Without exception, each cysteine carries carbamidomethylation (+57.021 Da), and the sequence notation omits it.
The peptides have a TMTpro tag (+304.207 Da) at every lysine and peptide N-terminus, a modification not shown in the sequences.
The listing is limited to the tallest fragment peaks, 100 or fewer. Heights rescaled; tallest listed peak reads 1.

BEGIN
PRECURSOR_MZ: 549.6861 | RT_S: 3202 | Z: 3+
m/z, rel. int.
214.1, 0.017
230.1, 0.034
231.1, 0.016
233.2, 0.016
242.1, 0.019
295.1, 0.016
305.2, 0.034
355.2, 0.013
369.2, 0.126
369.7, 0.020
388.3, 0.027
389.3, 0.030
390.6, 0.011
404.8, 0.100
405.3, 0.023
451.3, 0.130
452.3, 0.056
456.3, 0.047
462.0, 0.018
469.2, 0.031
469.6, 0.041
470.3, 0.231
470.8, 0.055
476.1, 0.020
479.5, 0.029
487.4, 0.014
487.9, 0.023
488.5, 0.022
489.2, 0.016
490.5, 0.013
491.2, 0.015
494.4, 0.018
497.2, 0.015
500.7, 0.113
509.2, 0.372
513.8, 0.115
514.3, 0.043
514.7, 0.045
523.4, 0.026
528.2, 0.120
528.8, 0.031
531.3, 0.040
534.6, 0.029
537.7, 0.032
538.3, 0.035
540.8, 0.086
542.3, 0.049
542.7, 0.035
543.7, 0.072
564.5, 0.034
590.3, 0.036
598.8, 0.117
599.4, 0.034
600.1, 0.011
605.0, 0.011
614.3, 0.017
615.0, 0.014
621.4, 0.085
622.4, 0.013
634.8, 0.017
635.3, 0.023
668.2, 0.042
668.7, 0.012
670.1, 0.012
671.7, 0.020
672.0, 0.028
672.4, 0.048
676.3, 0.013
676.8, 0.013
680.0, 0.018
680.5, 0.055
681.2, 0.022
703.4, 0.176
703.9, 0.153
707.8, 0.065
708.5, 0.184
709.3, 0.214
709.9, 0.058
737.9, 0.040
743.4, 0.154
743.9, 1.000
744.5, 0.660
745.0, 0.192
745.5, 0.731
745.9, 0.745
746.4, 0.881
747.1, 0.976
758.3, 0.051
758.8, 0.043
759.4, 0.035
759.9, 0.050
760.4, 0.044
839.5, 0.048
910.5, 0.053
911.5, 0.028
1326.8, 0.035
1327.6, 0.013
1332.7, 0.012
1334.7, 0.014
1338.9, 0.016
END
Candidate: KAMSGLK
Assignment confidence: strong
Next best: none close
Mods: only the fixed ones
Formula: C55[13C]21H134N12[15N]6O18S
Matched intensity: 15%
Bonds covered: 6 of 6
Protein match: Dipeptide-binding ABC transporter, periplasmic substrate-binding component (KY5_5211, A0A291QEU3)
Location: 160-166
Taxon: Streptomyces formicae
Measured neutral mass: 1646.036 Da
What each peak is: 369.2 -> b1²⁺; 404.8 -> b2²⁺; 451.3 -> y1; 470.3 -> b3²⁺; 513.8 -> b4²⁺; 542.3 -> b5²⁺; 564.5 -> y2; 598.8 -> b6²⁺; 621.4 -> y3; 622.4 -> y3+i; 708.5 -> y4; 709.3 -> a1; 839.5 -> y5; 910.5 -> y6

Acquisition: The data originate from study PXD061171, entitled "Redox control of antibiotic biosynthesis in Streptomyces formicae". The sample was obtained from Streptomyces formicae. Experimental condition: material: whole-cell biomass; medium: SFM agar; time: 5 days growth. Protease used: trypsin. Peptides were fragmented with CID and the spectra were recorded on Orbitrap Eclipse. Expect fragment mass errors of up to 0.5 m/z.